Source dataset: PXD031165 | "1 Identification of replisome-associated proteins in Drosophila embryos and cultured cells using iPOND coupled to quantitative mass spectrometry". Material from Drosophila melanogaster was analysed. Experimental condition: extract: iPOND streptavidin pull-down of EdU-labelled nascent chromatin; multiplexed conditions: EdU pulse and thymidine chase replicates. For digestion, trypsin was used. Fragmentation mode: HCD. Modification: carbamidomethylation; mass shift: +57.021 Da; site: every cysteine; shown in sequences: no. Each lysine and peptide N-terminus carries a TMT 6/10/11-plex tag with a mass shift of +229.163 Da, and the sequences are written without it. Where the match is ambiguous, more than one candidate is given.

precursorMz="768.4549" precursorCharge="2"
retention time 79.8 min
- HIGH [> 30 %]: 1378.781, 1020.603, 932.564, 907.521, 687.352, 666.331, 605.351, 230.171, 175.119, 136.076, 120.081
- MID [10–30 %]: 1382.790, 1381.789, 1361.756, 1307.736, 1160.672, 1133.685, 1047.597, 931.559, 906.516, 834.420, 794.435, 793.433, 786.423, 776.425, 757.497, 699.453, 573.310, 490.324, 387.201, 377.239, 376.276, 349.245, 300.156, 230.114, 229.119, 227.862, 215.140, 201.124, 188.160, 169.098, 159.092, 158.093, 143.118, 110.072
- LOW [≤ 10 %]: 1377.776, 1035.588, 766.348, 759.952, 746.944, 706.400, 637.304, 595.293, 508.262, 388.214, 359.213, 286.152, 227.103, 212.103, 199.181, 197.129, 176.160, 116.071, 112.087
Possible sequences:
1) FIDTSLLITQR | almost certain, 99%
Molecular formula: C67[13C]4H119N16[15N]O20 | Theoretical neutral mass: 1534.8922 Da | Mass error: +2.0 ppm | Share of listed intensity explained: 37% | Bonds covered: 7 of 10 | Protein: Mitochondrial import inner membrane translocase subunit Tim8 (Tim8, Q9Y1A3) | Location: 65-75 | Organism: Drosophila melanogaster | Observed mass: 1534.895 Da | Order not fixed by the main ion series: L7-Q10
Peak identities: y1+ 175.119, y8+ 931.559, b1+ 377.239, b2+ 490.324, b3+ 605.351, b4+ 706.400, b5+ 793.433, b6+ 906.516, y1-NH3+ 158.093, y2-NH3+ 286.152, y3-NH3+ 387.201, a1+ 349.245, immonium R-NH3 112.087, immonium F 120.081, tag ion 230.171, b5+ isotope 794.435